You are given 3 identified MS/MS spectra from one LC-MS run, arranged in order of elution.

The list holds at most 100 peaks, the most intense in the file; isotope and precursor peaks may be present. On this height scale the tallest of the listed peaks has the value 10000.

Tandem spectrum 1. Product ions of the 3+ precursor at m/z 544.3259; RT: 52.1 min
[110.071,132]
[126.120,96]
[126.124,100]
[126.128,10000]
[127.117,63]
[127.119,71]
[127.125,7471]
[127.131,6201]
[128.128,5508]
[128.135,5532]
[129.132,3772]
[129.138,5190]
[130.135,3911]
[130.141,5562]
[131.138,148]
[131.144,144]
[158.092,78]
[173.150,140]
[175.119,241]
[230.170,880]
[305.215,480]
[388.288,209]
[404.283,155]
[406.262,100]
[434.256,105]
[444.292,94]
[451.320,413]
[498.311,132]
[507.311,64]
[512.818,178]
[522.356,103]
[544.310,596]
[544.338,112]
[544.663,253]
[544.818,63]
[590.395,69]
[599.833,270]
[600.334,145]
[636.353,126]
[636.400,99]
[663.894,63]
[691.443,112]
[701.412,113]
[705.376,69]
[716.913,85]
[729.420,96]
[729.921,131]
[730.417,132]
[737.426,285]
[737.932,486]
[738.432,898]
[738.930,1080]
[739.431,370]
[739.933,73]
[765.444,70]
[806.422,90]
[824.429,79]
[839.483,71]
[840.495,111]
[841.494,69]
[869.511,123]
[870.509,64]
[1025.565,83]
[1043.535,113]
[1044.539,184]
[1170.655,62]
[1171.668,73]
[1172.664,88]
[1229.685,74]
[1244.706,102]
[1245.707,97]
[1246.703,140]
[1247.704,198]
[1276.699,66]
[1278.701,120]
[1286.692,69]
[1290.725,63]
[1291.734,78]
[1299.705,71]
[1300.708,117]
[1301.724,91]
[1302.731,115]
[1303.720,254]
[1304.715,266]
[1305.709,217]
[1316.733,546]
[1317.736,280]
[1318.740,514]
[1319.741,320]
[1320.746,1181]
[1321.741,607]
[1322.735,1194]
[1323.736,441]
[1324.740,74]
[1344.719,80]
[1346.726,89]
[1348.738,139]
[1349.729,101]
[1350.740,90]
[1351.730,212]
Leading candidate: (tmtpro)-TTESTVTRK(tmtpro)
Confidence: 0.90
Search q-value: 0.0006; Measured neutral mass: 1629.956 Da
Labelled peaks:
126.128 tag reporter
127.125 tag reporter
127.131 tag reporter
130.141 tag reporter
128.135 tag reporter
128.128 tag reporter
129.138 tag reporter
130.135 tag reporter
129.132 tag reporter
305.215 whole tag
451.320 y1
131.138 tag reporter
131.144 tag reporter
498.311 y6++
636.353 b3
691.443 y3-NH3
406.262 b1
126.124 tag reporter
126.120 tag reporter
806.422 b5-H2O
824.429 b5
127.119 tag reporter
590.395 y2-NH3
705.376 b4-H2O
507.311 b2

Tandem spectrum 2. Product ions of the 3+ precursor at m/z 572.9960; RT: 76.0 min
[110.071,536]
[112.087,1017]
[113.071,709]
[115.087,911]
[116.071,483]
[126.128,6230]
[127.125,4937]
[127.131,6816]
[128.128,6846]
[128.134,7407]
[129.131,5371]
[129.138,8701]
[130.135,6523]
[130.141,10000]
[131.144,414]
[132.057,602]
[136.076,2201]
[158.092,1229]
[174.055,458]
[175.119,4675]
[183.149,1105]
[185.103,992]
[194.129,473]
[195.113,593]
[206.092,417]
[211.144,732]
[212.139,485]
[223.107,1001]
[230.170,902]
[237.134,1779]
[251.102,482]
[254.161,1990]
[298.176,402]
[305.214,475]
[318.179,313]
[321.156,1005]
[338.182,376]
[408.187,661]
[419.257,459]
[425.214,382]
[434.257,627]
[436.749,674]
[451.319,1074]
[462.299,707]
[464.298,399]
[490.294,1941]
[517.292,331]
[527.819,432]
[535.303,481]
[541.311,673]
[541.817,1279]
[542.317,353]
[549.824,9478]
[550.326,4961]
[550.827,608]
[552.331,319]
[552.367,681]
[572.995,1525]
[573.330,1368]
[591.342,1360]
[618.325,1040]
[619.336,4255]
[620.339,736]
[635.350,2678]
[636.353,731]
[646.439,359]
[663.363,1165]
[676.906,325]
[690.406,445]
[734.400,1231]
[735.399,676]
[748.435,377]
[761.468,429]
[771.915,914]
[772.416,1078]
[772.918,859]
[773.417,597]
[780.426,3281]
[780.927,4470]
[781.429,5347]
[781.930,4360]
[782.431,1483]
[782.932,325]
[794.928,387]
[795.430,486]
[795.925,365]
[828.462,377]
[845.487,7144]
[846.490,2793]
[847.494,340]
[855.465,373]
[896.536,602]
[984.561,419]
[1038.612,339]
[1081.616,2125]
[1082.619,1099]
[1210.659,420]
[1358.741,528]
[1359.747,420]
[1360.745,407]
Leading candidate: (tmtpro)-GGAEPRPLPLSYR
Confidence: 0.99
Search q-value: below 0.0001; Measured neutral mass: 1715.966 Da
Labelled peaks:
130.141 tag reporter
549.824 y9++
129.138 tag reporter
128.134 tag reporter
845.487 y7
128.128 tag reporter
127.131 tag reporter
130.135 tag reporter
126.128 tag reporter
129.131 tag reporter
550.326 y9++ 13C
127.125 tag reporter
175.119 y1
619.336 b4
846.490 y7 13C
635.350 y5
136.076 immonium Y
1081.616 y9-NH3
254.161 int PR
490.294 b3
572.995 parent+++
573.330 parent+++ 13C
591.342 a4
541.817 b8++
158.092 y1-NH3
183.149 int PL-CO
1082.619 y9-NH3 13C
618.325 y5-NH3
112.087 immonium R-NH3
321.156 y2-NH3
223.107 int SY-CO
620.339 b4 13C
211.144 int PL
636.353 y5 13C
462.299 a3
436.749 b6++
541.311 y9-NH3++
408.187 y3-NH3
550.827 y9++ 13C2
251.102 int SY
305.214 whole tag
419.257 b2
690.406 b11++
1210.659 y10-NH3
984.561 y8-NH3
131.144 tag reporter
298.176 int PLS
464.298 int PRPL
425.214 y3
748.435 y6
828.462 y7-NH3
338.182 y2
855.465 b6-NH3
542.317 b8++ 13C
847.494 y7 13C2
318.179 y5++

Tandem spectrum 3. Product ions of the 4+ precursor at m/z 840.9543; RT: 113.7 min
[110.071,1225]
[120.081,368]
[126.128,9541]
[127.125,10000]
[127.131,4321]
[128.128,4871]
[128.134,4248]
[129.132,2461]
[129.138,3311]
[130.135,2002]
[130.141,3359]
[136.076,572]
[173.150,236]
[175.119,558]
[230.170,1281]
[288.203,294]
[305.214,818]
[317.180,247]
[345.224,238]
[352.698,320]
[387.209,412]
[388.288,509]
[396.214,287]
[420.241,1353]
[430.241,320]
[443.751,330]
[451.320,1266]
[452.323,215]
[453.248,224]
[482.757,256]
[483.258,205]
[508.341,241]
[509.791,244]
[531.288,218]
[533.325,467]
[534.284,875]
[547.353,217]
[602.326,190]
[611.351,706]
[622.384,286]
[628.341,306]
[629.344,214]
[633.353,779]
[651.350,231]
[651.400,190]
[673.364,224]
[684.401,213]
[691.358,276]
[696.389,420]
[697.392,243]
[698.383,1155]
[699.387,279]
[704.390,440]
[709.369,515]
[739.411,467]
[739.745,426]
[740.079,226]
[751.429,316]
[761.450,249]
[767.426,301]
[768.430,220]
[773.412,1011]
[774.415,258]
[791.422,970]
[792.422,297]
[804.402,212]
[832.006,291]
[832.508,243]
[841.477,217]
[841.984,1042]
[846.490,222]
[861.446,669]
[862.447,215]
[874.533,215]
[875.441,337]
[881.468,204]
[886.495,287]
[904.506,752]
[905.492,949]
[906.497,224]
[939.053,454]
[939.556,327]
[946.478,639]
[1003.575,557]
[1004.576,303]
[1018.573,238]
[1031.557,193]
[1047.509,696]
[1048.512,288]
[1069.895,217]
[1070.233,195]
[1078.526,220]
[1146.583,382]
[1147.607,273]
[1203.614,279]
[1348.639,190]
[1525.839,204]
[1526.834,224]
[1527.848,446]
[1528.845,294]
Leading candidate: (tmtpro)-NNVASLVINK(tmtpro)VDHSDVGEYSC(cam)K(tmtpro)
Confidence: 0.90
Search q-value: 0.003; Measured neutral mass: 3359.788 Da
Labelled peaks:
127.125 tag reporter
126.128 tag reporter
128.128 tag reporter
127.131 tag reporter
128.134 tag reporter
130.141 tag reporter
129.138 tag reporter
129.132 tag reporter
130.135 tag reporter
451.320 y1
110.071 immonium H
698.383 y3
773.412 b5-NH3
305.214 whole tag
611.351 y2
1047.509 y6
861.446 y4
136.076 immonium Y
1146.583 y7
1048.512 y6 13C
886.495 b6-NH3
699.387 y3 13C
774.415 b5-NH3 13C
761.450 int NK(tmtpro)VD
862.447 y4 13C
452.323 y1 13C
1348.639 y9
Likely interfering peptide: (tmtpro)-DLYANTVLSGGTTMYPGIADR/3 at m/z 840.43, with y1 175.119, y5 531.288, b2 533.325, y6 628.341, b3 696.389, b4 767.426, b5 881.468

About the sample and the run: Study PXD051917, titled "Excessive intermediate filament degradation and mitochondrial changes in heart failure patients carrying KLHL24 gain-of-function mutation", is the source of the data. The sample comes from Homo sapiens. Peptides were generated by digestion with trypsin. Instrument = Orbitrap Exploris 480; fragmentation = HCD.